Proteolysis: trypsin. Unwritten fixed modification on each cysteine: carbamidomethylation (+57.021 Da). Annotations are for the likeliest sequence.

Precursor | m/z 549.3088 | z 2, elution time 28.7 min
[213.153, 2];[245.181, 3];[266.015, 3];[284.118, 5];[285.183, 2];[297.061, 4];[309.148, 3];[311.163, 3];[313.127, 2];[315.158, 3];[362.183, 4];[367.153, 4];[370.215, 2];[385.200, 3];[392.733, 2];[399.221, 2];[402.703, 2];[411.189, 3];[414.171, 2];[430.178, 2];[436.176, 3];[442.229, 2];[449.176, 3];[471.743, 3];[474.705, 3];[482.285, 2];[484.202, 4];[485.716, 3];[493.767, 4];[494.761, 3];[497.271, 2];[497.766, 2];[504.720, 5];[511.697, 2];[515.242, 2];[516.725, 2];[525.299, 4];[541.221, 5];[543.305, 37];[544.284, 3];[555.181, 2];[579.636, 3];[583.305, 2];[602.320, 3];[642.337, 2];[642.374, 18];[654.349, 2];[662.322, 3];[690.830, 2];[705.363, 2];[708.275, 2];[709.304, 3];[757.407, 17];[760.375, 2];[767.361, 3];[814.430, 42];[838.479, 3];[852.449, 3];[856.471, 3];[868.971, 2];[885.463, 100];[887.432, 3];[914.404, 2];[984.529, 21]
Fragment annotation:
ion	m/z
y5	543.31
y6 +V	642.37
y7 +D	757.41
y8 +G	814.43
y9 +A	885.46
y10 +V	984.53
y5-H2O	525.30
Ranking:
1. IVAGDVPEGLK, probability 0.99
Mods: none; Matched intensity: 60%; Bonds covered: 6 of 10; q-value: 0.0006; Precursor neutral mass: 1096.603 Da